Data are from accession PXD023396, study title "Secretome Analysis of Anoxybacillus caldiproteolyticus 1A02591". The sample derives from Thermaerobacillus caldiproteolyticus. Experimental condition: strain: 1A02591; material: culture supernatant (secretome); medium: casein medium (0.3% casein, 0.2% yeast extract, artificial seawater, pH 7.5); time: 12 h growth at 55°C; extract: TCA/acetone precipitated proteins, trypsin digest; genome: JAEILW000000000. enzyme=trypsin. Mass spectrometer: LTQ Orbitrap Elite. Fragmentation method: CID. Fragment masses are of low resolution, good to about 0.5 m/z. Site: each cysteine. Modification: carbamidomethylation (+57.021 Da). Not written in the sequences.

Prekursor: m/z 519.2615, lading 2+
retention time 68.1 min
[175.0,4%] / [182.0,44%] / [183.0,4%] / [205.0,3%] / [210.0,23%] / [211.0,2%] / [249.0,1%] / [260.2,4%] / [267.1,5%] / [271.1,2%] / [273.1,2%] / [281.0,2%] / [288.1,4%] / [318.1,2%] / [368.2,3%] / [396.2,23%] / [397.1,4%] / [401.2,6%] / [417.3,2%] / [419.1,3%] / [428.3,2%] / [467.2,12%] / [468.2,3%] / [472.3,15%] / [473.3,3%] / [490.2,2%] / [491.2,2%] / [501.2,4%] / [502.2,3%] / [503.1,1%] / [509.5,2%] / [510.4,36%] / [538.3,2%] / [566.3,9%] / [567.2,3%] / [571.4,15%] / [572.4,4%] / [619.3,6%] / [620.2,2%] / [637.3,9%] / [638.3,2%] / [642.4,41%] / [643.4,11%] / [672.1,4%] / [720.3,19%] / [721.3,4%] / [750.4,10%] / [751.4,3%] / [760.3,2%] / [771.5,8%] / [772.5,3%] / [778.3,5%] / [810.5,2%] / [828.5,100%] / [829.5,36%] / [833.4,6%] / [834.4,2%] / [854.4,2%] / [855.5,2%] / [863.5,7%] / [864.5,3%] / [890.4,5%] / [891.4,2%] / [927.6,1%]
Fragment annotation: 260.2 y2; 490.2 y4; 619.3 y5; 720.3 y6; 833.4 y7; 417.3 y7^2; 890.4 y8; 205.0 b2; 318.1 b3; 419.1 b4; 778.3 b7; 472.3 y4-H2O; 401.2 b4-H2O; 760.3 b7-H2O; 750.4 a7; 510.4 p-H2O^2; 473.3 y4-H2O 13C; 620.2 y5 13C; 721.3 y6 13C; 834.4 y7 13C
Suggested sequence: FGLTEDDLK (99%)
Monoisotopic mass: 1036.5077 Da
Share of listed intensity explained: 24%
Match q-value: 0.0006
Protein: 2-oxoglutarate dehydrogenase E1 component (odhA, A0A7V9Z8V9)
Organism: Thermaerobacillus caldiproteolyticus
Measured neutral mass: 1036.508 Da